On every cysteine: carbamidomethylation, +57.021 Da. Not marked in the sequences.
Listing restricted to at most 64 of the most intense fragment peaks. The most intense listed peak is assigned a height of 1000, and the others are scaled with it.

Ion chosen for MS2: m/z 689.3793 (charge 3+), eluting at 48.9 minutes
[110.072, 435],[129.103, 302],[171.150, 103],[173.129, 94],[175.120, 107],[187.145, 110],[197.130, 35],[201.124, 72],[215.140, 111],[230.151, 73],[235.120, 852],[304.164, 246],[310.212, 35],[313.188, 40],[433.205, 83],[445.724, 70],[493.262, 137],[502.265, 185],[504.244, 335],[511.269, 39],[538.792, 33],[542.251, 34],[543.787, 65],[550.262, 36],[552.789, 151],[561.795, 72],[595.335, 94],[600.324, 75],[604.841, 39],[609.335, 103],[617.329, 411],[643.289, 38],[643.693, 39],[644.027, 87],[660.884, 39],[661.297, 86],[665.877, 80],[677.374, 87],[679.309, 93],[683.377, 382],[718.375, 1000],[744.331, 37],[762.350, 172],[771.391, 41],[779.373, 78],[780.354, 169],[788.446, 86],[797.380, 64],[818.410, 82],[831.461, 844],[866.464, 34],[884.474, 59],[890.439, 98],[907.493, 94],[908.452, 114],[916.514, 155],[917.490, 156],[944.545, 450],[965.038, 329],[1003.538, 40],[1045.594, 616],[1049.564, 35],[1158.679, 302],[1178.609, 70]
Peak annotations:
110.07,imm. H
175.12,y1
187.15,int. LT-CO
197.13,int. LT-H2O
215.14,int. LT
230.15,int. TK
235.12,b2
304.16,y2
433.21,y3
445.72,b8-H2O^2+
502.27,b9-H2O^2+
504.24,y4
511.27,b9^2+
542.25,int. PSVEE
550.26,b5
552.79,b10-H2O^2+
561.80,b10^2+
609.34,b11-H2O^2+
617.33,y5
643.69,y17^3+
644.03,y17^3+ iso1
661.30,b6-H2O
665.88,b12-H2O^2+
679.31,b6
683.38,precursor-H2O^3+
718.38,y6
762.35,b7-H2O
780.35,b7
831.46,y7
890.44,b8-H2O
908.45,b8
916.51,y16^2+
944.55,y8
965.04,y17^2+
1045.59,y9
1158.68,y10
Ranked matches: {"HPSVEETKLTLLTLAEER": "secure"}
PTMs: none | Elemental formula: C90H152N24O31 | Monoisotopic mass: 2065.1055 Da | Source protein: Protein THEMIS (THEMIS, Q8N1K5) | Position in protein: 560-577 | Taxon: Homo sapiens | Measured neutral mass: 2065.116 Da | Residues whose order the peaks leave open: S3-E5

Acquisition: Taxon: Homo sapiens. Peptides were produced with trypsin as the protease. Dissociation method: HCD.